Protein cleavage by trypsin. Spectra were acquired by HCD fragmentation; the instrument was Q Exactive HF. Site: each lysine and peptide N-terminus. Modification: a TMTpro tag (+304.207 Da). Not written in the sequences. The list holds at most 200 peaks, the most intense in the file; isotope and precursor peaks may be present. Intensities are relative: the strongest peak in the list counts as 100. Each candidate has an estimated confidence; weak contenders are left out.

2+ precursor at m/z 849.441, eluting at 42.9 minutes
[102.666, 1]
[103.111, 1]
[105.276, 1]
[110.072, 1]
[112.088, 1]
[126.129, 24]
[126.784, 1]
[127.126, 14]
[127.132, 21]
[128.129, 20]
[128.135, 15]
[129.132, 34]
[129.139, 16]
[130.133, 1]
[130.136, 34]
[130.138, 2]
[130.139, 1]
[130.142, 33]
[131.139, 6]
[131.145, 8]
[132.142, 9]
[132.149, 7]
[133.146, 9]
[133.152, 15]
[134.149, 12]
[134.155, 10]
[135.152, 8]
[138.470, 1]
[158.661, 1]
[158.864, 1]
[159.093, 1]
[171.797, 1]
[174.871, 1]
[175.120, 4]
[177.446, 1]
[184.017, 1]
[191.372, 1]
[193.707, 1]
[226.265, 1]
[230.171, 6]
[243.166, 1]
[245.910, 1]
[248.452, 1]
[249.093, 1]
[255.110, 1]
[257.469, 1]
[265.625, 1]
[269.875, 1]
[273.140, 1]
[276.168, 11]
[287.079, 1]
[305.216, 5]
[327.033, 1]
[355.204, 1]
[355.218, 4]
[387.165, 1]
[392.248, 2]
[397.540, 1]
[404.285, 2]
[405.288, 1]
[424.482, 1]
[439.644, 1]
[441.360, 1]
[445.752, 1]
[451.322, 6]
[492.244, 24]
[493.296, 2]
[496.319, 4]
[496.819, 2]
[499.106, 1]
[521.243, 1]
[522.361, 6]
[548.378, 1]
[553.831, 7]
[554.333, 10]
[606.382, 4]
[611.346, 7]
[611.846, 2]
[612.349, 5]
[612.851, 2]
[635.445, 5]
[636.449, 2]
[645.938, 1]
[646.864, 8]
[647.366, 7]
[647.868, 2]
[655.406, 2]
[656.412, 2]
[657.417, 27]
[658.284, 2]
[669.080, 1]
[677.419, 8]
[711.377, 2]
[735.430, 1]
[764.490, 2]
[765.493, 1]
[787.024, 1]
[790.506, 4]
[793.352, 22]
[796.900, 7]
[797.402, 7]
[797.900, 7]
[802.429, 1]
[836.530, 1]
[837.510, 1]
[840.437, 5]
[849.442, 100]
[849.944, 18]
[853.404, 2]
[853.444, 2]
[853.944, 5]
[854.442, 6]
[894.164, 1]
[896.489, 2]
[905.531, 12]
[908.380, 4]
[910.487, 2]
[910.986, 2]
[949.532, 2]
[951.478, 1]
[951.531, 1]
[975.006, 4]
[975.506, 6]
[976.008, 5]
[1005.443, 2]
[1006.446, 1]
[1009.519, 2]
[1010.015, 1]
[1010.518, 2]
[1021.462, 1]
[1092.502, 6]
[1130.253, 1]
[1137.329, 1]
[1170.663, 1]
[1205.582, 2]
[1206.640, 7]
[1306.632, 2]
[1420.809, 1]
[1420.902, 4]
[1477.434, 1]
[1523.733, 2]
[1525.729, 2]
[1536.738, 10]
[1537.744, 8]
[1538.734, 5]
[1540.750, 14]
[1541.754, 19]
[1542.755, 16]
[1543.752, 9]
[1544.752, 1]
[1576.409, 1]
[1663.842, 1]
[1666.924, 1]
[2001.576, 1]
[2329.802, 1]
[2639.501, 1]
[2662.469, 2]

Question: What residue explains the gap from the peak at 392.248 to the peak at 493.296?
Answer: A difference of 101.048 is observed; it matches threonine (T), residue mass 101.048.

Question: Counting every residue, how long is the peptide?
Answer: Its length is 12 residues.

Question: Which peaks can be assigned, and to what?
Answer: 112.09 is Imm-R-NH3, 126.13 is tag reporter, 127.13 is tag reporter, 127.13 is tag reporter, 128.13 is tag reporter, 128.14 is tag reporter, 129.13 is tag reporter, 129.14 is tag reporter, 130.13 is tag reporter, 130.14 is tag reporter, 130.14 is tag reporter, 130.14 is tag reporter, 130.14 is tag reporter, 131.14 is tag reporter, 131.15 is tag reporter, 132.14 is tag reporter, 132.15 is tag reporter, 133.15 is tag reporter, 133.15 is tag reporter, 134.15 is tag reporter, 134.16 is tag reporter, 135.15 is tag reporter, 159.09 is Imm-W, 175.12 is y1, 276.17 is y2, 305.22 is intact tag, 392.25 is b1, 492.24 is y4, 493.30 is b2, 606.38 is b3, 677.42 is b4, 790.51 is b5, 793.35 is y6, 840.44 is precursor-H2O^2, 849.44 is precursor^2, 849.94 is precursor^2 M+1, 905.53 is b6, 908.38 is y7, 1021.46 is y8, 1092.50 is y9, 1205.58 is y10, 1206.64 is b8, 1306.63 is y11

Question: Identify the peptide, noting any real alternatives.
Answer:
1. STLAIDWDSETR (confidence 99%)